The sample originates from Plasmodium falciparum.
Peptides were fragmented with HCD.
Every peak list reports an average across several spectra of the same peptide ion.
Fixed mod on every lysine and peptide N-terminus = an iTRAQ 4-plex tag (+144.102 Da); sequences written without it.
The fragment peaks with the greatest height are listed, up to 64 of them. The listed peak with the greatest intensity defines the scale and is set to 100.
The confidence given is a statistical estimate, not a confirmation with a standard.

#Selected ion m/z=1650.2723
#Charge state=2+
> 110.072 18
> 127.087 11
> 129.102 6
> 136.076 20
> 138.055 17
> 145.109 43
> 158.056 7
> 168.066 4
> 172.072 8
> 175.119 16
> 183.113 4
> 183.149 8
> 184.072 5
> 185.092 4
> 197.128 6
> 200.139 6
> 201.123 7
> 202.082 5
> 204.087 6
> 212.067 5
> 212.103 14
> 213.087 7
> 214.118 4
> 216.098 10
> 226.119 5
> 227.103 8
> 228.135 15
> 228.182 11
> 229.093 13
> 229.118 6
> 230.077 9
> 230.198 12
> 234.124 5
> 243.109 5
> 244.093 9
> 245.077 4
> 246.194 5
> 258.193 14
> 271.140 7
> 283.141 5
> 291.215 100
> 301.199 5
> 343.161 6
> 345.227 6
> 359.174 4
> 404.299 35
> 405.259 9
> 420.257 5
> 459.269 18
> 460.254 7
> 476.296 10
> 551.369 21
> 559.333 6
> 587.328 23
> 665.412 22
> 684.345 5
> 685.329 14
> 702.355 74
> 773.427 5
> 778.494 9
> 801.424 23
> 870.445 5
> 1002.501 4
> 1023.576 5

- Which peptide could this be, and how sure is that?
  * ISNQDVSNNNNNMMEYYTNMLNFLK (99%)

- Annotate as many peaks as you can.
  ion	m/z
y1+	291.215
y2+	404.299
y3+	551.369
y4+	665.412
y5+	778.494
y7+	1023.576
b1+	258.193
b2+	345.227
b3+	459.269
b4+	587.328
b5+	702.355
b6+	801.424
b8+	1002.501
b5-H2O+	684.345
b5-NH3+	685.329
b7-H2O+	870.445
a1+	230.198
a4+	559.333
a6+	773.427
int. SN-H2O	184.072
int. LN-CO	200.139
int. SN	202.082
int. TN	216.098
int. LN	228.135
int. NN	229.093
int. NQ	243.109
int. QD	244.093
int. QDV	343.161
int. NML	359.174
immonium Y	136.076
tag ion	145.109

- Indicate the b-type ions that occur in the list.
  b1, b2, b3, b4, b5, b6 and b8.